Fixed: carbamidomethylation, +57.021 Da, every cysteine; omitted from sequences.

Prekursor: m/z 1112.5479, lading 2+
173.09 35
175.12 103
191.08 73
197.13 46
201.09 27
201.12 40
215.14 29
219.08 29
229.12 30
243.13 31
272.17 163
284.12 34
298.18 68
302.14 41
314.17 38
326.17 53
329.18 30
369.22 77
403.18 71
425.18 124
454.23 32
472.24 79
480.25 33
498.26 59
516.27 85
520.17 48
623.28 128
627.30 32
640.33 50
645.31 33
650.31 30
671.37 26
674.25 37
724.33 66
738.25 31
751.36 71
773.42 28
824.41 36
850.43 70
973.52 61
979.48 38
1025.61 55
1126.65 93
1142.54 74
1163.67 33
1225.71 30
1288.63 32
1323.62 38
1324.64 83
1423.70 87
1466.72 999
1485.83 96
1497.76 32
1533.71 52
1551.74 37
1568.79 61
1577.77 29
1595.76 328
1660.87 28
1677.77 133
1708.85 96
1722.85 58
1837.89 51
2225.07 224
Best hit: ITTAEIEPNLYEVTTSTGER
Estimated confidence: 0.99
Other candidates: n/a
PTMs: none | Error: -4.2 ppm | Explained intensity: 51% | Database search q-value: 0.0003 | Protein: Hydrogenobyrinate a,c-diamide synthase (cobB1, A0ABY3YWY3) | Residues: 414-433 | Observed mass: 2223.081 Da | Residues the ladder does not order: I1-T2, T3-A4, P8-L10, T15-E19
Peak annotations: 1466.72 (y13) | 1595.76 (y14) | 175.12 (y1) | 1708.85 (y15) | 516.27 (b5) | 1142.54 (y10) | 751.36 (y7) | 403.18 (int(TTAE)) | 850.43 (y8) | 298.18 (b3-H2O) | 498.26 (b5-H2O) | 1837.89 (y16) | 197.13 (b2-H2O) | 302.14 (int(TAE)) | 201.12 (int(VT)) | 979.48 (y9) | 314.17 (int(AEI)) | 173.09 (int(TA)) | 284.12 (int(TAE-H2O)) | 454.23 (int(IEPN)) | 243.13 (int(EI)) | 229.12 (int(EV)) | 650.31 (y6) | 215.14 (b2) | 1577.77 (y14-H2O) | 201.09 (int(AE))

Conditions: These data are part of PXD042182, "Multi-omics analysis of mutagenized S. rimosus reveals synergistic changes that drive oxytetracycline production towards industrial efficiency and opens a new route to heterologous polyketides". The biological material was derived from Streptomyces rimosus subsp. rimosus. Conditions of this sample: material: cells. Digestion of the proteins employed trypsin. Source instrument: Q Exactive HF. Peaks come from MaxQuant's processed lists, in which most multiply charged fragments are given as 1+.